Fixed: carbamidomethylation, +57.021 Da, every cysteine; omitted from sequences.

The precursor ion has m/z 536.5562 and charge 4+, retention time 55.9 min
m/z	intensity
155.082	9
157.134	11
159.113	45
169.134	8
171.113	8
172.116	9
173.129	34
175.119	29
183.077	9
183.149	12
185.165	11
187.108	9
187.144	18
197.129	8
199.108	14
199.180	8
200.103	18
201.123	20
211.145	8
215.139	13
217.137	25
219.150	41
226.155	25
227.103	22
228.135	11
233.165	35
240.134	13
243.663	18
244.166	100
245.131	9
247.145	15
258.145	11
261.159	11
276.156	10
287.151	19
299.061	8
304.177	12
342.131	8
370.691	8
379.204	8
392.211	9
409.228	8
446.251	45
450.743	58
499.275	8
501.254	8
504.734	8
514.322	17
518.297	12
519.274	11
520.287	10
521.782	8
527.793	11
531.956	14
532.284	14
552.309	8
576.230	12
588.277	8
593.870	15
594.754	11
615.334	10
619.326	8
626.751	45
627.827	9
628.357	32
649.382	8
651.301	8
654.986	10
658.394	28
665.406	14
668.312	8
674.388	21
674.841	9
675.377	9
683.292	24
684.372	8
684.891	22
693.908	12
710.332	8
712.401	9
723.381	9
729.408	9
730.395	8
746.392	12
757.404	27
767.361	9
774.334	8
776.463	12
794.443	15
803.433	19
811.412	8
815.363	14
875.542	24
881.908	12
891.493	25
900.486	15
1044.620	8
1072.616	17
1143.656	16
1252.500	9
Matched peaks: y2 +PK = 244.166, y10^2 = 593.870, y11^2 +E = 658.394, y12^2 +A = 693.908, b2 +FR = 304.177, b5 +PLN = 628.357, b6 +E = 757.404, b6^2 = 379.204, y2-18 = 226.155, y11-18^2 = 649.382, b2-17 = 287.151, b6-17^2 = 370.691, b7-17 = 811.412, a6 = 729.408
Best candidate: FRPLNEAEILRGDKFIPK
How sure: strong, 90%
Error: +0.3 ppm; Share of listed intensity explained: 20%; Cleavages seen: 6 of 17; Order not fixed by the main ion series: F1-R2, P3-N5, I9-I16, P17-K18

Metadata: Species listed for the study: Homo sapiens and Mus musculus. Recorded for this sample: strain: hiPSC-derived induced neurons; material: induced neurons; time: 3 weeks; extract: postsynaptic density fraction. Protein cleavage by trypsin. The mass spectrometer used was Q Exactive, with HCD as the fragmentation method.